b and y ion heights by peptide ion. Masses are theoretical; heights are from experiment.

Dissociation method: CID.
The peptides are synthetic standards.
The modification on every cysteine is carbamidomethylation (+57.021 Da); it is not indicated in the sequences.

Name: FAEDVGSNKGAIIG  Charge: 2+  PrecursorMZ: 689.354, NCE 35
219.113 : 1 = b2
302.207 : 3 = y3
348.155 : 3 = b3
463.182 : 6 = b4
515.780 : 3 = y11^2
538.754 : 9 = b11^2
558.361 : 3 = y6
562.251 : 15 = b5
580.301 : 2 = y12^2
595.296 : 47 = b12^2
615.820 : 3 = y13^2
619.272 : 4 = b6
651.838 : 100 = b13^2
672.404 : 4 = y7
706.304 : 3 = b7
759.436 : 5 = y8
816.457 : 29 = y9
820.347 : 3 = b8
915.526 : 7 = y10
948.442 : 7 = b9
1005.464 : 2 = b10
1030.553 : 3 = y11
1076.501 : 21 = b11
1159.595 : 1 = y12
1189.585 : 59 = b12

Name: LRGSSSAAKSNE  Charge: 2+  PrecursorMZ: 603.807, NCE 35
262.103 : 6 = y2
270.192 : 5 = b2
294.659 : 1 = b6^2
327.214 : 2 = b3
330.177 : 2 = b7^2
349.135 : 11 = y3
397.188 : 6 = y8^2
414.246 : 6 = b4
429.743 : 6 = b9^2
440.704 : 2 = y9^2
469.215 : 2 = y10^2
473.259 : 43 = b10^2
477.230 : 21 = y4
501.278 : 11 = b5
530.281 : 59 = b11^2
547.265 : 5 = y11^2
548.267 : 27 = y5
588.310 : 14 = b6
619.305 : 14 = y6
659.347 : 37 = b7
706.337 : 3 = y7
730.384 : 100 = b8
793.369 : 4 = y8
858.479 : 85 = b9
937.422 : 11 = y10
945.511 : 11 = b10
1059.554 : 13 = b11

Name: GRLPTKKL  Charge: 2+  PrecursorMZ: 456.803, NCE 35
214.130 : 2 = b2
260.197 : 24 = y2
327.214 : 6 = b3
350.242 : 2 = y6^2
388.292 : 2 = y3
391.256 : 100 = b7^2
424.267 : 7 = b4
525.314 : 6 = b5
586.392 : 3 = y5
653.409 : 74 = b6
699.476 : 2 = y6

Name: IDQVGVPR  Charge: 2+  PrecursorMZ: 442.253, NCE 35
175.119 : 2 = y1
229.118 : 9 = b2
272.172 : 46 = y2
328.198 : 20 = y6^2
357.177 : 29 = b3
371.240 : 12 = y3
385.711 : 2 = y7^2
428.262 : 100 = y4
456.245 : 24 = b4
513.267 : 4 = b5
527.330 : 29 = y5
612.335 : 18 = b6
655.389 : 16 = y6
770.416 : 6 = y7

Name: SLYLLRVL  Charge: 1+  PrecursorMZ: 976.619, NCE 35
364.187 : 23 = b3
387.271 : 2 = y3
477.271 : 18 = b4
500.355 : 3 = y4
590.355 : 9 = b5
613.440 : 4 = y5
746.456 : 100 = b6
776.503 : 5 = y6
845.524 : 31 = b7
889.587 : 2 = y7

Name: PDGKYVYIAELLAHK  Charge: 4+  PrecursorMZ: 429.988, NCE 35
147.113 : 4 = y1
156.769 : 1 = y4^3
178.108 : 3 = y3^2
199.605 : 9 = b4^2
213.087 : 5 = b2
234.650 : 29 = y4^2
270.108 : 3 = b3
281.137 : 5 = b5^2
284.172 : 11 = y2
291.192 : 57 = y5^2
298.852 : 1 = y8^3
330.671 : 17 = b6^2
353.206 : 8 = y9^3
355.209 : 97 = y3
386.229 : 4 = y10^3
391.232 : 12 = y7^2
398.203 : 33 = b4
412.203 : 22 = b7^2
440.583 : 9 = y11^3
447.774 : 19 = y8^2
468.293 : 100 = y4
483.282 : 1 = y12^3
502.289 : 34 = y13^3
504.263 : 20 = b9^2
524.280 : 14 = b14^3
529.306 : 72 = y9^2
540.631 : 75 = y14^3
561.267 : 8 = b5
568.785 : 74 = b10^2
578.840 : 17 = y10^2
581.377 : 25 = y5
625.327 : 54 = b11^2
660.335 : 20 = b6
681.869 : 2 = b12^2
710.420 : 8 = y6
724.419 : 1 = y12^2
781.457 : 13 = y7
823.398 : 6 = b7
894.541 : 6 = y8
936.483 : 5 = b8
1007.520 : 2 = b9
1136.562 : 6 = b10

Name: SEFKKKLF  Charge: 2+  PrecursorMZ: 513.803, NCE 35
166.086 : 6 = y1
217.082 : 16 = b2
279.170 : 9 = y2
332.231 : 2 = y5^2
364.150 : 5 = b3
374.721 : 10 = b6^2
405.765 : 100 = y6^2
407.265 : 10 = y3
431.263 : 65 = b7^2
470.287 : 5 = y7^2
492.245 : 7 = b4
535.360 : 16 = y4
620.340 : 7 = b5
663.455 : 15 = y5
748.435 : 12 = b6
810.524 : 23 = y6
861.519 : 6 = b7

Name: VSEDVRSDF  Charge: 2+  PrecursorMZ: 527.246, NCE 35
166.086 : 33 = y1
187.108 : 27 = b2
281.113 : 16 = y2
316.150 : 4 = b3
343.677 : 7 = b6^2
368.145 : 29 = y3
369.674 : 4 = y6^2
387.193 : 4 = b7^2
431.177 : 27 = b4
434.196 : 16 = y7^2
444.707 : 67 = b8^2
477.712 : 20 = y8^2
623.315 : 33 = y5
686.347 : 58 = b6
738.342 : 56 = y6
773.379 : 27 = b7
867.384 : 100 = y7
888.406 : 76 = b8
954.416 : 42 = y8

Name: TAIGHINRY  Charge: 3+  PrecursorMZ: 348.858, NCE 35
173.092 : 16 = b2
240.632 : 1 = b5^2
283.158 : 1 = y4^2
343.198 : 7 = b4
380.198 : 12 = y6^2
436.741 : 100 = y7^2
452.225 : 2 = y3
472.259 : 15 = y8^2
565.309 : 1 = y4